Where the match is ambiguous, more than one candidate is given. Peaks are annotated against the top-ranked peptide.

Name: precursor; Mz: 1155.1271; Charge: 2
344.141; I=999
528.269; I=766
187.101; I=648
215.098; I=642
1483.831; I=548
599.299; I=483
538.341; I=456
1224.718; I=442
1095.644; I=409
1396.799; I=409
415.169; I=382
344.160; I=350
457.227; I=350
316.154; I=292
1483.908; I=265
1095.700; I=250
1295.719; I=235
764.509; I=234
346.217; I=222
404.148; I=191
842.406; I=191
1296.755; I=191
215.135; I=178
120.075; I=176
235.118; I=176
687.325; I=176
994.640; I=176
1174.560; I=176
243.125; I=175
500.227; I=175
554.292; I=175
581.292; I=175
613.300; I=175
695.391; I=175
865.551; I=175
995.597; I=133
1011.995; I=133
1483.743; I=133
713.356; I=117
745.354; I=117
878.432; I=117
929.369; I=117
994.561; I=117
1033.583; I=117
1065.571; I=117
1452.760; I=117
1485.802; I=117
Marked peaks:
* 215.098 = b2
* 215.135 = internal TL
* 316.154 = a3
* 344.141 = b3
* 457.227 = b4
* 528.269 = b5
* 538.341 = y4
* 581.292 = b6-H2O
* 599.299 = b6
* 764.509 = y6
* 865.551 = y7
* 1095.644 = y9
* 1224.718 = y10
* 1295.719 = y11
* 1396.799 = y12
* 1483.831 = y13
Leading candidate: DVEIAAINSTAETETLLHLIR
Match probability: 0.99
Alternatives: nothing close
Modifications: none
Elemental formula: C100H169N27O35
Theoretical neutral mass: 2308.2274 Da
Mass error: +5.3 ppm
Share of listed intensity explained: 54%
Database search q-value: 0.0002
Protein: Type I glyceraldehyde-3-phosphate dehydrogenase (gap, A0AAE7P599)
Position in protein: 26-46
Measured neutral mass: 2308.240 Da
Order not fixed by the main ion series: D1-V2, I7-N8, T13-E14, H18-R21

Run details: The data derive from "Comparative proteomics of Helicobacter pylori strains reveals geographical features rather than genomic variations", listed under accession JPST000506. The sample: organism: Helicobacter pylori. For digestion, trypsin was used.